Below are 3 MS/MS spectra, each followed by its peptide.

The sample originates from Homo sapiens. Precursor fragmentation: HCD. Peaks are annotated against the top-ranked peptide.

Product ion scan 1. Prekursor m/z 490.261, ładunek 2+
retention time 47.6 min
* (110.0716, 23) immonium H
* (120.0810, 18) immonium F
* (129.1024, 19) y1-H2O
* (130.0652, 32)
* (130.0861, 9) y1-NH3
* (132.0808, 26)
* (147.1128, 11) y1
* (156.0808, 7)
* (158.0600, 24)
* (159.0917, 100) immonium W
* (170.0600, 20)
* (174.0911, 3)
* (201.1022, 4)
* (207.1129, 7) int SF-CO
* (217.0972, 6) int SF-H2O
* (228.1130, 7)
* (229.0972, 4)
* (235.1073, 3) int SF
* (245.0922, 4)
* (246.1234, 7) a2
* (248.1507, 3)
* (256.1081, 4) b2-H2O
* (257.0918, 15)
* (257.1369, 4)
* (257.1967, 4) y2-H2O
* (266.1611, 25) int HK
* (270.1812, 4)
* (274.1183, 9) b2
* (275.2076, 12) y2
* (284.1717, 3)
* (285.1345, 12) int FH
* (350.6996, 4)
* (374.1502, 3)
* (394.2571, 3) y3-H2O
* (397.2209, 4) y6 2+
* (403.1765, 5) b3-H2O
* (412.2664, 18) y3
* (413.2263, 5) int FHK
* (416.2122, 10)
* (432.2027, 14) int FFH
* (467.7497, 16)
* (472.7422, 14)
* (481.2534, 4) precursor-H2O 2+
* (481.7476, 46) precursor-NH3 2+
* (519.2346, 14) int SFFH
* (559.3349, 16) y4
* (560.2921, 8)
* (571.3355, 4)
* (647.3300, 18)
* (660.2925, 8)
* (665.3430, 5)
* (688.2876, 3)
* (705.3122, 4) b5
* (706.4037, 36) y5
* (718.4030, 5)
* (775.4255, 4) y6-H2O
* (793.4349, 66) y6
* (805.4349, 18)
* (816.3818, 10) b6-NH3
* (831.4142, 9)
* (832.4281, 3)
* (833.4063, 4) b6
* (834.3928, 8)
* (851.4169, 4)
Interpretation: WSFFHKK
Conf.: 99%

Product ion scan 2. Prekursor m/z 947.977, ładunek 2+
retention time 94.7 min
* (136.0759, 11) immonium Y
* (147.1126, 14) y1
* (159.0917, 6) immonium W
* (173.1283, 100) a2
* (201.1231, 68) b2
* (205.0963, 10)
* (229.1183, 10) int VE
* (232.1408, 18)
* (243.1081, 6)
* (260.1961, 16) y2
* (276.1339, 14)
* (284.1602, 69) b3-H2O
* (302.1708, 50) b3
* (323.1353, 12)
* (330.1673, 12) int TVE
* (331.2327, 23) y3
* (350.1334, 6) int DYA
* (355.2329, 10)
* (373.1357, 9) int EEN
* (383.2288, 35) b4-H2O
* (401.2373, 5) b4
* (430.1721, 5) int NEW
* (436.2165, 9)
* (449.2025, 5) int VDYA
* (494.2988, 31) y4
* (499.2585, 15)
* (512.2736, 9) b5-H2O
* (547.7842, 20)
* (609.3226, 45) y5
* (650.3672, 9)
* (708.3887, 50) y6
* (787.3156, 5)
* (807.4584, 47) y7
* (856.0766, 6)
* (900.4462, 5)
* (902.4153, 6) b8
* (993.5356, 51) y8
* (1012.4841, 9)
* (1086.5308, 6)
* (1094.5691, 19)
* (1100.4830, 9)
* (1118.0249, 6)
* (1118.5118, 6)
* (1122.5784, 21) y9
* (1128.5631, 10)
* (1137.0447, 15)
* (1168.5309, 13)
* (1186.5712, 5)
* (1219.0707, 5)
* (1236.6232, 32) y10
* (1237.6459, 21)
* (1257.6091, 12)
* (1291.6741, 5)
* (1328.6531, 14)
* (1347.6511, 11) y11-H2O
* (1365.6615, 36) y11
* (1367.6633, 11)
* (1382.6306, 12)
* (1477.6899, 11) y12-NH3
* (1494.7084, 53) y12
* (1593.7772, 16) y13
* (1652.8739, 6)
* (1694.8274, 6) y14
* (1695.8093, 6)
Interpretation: SITVEENEWVVDYALK
Conf.: 99%

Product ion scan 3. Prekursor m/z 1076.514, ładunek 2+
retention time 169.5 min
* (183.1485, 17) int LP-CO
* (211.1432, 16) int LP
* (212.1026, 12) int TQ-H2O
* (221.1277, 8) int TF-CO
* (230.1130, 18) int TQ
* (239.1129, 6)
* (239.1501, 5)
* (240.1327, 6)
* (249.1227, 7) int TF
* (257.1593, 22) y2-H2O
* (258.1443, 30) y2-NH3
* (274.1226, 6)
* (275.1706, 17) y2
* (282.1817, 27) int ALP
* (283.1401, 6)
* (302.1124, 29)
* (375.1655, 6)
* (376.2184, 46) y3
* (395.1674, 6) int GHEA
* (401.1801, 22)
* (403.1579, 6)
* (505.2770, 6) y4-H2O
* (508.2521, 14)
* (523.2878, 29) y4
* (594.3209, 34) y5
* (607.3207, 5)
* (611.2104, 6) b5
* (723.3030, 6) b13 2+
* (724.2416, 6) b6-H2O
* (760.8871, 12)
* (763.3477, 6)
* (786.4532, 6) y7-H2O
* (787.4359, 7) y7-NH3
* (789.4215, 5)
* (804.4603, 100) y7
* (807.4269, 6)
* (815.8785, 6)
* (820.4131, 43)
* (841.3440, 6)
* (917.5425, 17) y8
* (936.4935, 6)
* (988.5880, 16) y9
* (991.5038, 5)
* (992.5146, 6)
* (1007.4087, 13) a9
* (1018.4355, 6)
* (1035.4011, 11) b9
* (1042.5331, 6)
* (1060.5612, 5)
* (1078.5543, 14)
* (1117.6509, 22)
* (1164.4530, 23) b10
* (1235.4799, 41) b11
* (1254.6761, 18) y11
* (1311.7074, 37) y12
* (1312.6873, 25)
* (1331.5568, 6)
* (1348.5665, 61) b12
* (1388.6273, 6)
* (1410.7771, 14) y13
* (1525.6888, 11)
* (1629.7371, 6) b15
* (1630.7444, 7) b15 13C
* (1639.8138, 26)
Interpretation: DTFSC(+57.02)MVGHEALPLAFTQK
Conf.: 99%